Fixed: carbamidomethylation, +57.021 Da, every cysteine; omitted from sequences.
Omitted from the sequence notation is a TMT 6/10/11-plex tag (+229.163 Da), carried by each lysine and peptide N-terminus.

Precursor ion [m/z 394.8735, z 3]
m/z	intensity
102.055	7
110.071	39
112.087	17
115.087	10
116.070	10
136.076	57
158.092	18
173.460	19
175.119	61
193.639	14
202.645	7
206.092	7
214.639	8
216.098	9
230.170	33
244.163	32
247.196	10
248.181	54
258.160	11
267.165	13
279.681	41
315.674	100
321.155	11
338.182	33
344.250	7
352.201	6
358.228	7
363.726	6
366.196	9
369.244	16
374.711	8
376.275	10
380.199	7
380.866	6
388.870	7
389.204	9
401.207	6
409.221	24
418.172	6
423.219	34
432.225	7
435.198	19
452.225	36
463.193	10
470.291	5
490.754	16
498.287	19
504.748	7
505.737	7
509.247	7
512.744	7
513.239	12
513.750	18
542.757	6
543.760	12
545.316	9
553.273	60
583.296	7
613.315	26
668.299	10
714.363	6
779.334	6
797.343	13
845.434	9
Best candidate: REDTNYR, 0.99
PTMs: only the fixed ones
Chemical formula: C46[13C]4H80N15[15N]O17
Calculated monoisotopic mass: 1181.5992 Da
Precursor error: -0.4 ppm
Share of listed intensity explained: 57%
Backbone bonds with an ion: 6 of 6
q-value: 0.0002
Taxon: Homo sapiens
Order taken from the database: none
Explained peaks: y1 (175.119); y2 (338.182); y3 (452.225); y4 (553.273); y5 (668.299); y6 (797.343); b1++ (193.639); b2++ (258.160); b3++ (315.674); b4++ (366.196); b5 (845.434); b5++ (423.219); b6++ (504.748); y1-NH3 (158.092); y2-NH3 (321.155); y3-NH3 (435.198); y6-H2O (779.334); b2-NH3 (498.287); b3-NH3 (613.315); b4-NH3 (714.363); precursor-H2O+++ (388.870); internal TN (216.098); immonium E (102.055); immonium R-NH3 (112.087); immonium Y (136.076); tag ion (230.170); precursor-H2O+++ 13C (389.204)

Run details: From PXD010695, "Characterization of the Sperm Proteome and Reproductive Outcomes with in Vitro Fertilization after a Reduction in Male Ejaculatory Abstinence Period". The analysed material came from Homo sapiens. Recorded for this sample: material: sperm from semen; clinical group: normal. Digestion: trypsin. MS/MS on Orbitrap Fusion, fragmentation by HCD.